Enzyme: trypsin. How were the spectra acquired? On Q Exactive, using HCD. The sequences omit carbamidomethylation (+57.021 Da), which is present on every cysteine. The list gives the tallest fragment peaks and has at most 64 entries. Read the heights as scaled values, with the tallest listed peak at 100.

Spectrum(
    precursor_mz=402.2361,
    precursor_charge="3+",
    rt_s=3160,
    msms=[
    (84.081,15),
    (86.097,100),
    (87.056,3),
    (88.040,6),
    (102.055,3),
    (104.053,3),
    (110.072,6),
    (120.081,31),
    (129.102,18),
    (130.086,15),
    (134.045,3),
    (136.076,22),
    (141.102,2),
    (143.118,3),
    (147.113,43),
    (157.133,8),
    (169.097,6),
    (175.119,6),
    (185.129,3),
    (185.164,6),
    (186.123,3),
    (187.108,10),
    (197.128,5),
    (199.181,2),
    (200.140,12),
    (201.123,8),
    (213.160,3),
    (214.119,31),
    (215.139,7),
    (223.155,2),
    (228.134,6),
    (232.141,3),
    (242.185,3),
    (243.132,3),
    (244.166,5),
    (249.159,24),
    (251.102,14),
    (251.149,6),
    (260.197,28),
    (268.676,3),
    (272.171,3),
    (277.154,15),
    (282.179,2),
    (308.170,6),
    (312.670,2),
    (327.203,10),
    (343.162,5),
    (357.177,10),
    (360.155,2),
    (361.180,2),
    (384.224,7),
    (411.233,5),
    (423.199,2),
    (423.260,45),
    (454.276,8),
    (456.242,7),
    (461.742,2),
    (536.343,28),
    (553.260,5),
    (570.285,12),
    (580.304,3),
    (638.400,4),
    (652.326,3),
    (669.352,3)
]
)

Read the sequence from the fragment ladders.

Precursor (3+) at m/z 402.2361: neutral mass 1203.686 Da.

Reading from the C-terminal end, the y series starts at water plus a proton (19.018):
y1 147.113: +128.095 = K
y2 260.197: +113.084 = L/I
y3 423.260: +163.063 = Y
y4 536.343: +113.083 = L/I
Last y ion to MH+: 668.35 = a gap (residues unknown)

b ladder as read from the N-terminus, with a proton (1.007) as the base:
b2 214.119: +213.112 = a gap that may be G + R, or N + V (this step gives no order)
b3 327.203: +113.084 = L/I
b4 456.242: +129.039 = E
b5 570.285: +114.043 = N
b6 669.352: +99.067 = V

Putting the steps together: [213.112 Da]LENVLYLK. This is not a full sequence. Any L could be I.

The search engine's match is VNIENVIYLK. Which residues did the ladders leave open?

Gap 213.112 -> VN (213.111)
The peptide's calculated mass is 1203.686 Da.

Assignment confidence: secure, 99%
Marked peaks:
84.081  imm(K-NH3)
86.097  imm(L/I)
87.056  imm(N)
102.055  imm(E)
129.102  y1-H2O
130.086  y1-NH3
136.076  imm(Y)
147.113  y1
185.164  int(VI-CO)
186.123  a2
200.140  int(NI-CO)
213.160  int(VI)
214.119  b2
215.139  int(IE-CO)
228.134  int(NI)
242.185  y2-H2O
243.132  int(IE)
249.159  int(IY-CO)
260.197  y2
268.676  y4 2+
277.154  int(IY)
327.203  b3
343.162  int(ENV)
357.177  int(NIE)
423.260  y3
456.242  b4
536.343  y4
553.260  b5-NH3
570.285  b5
652.326  b6-NH3
669.352  b6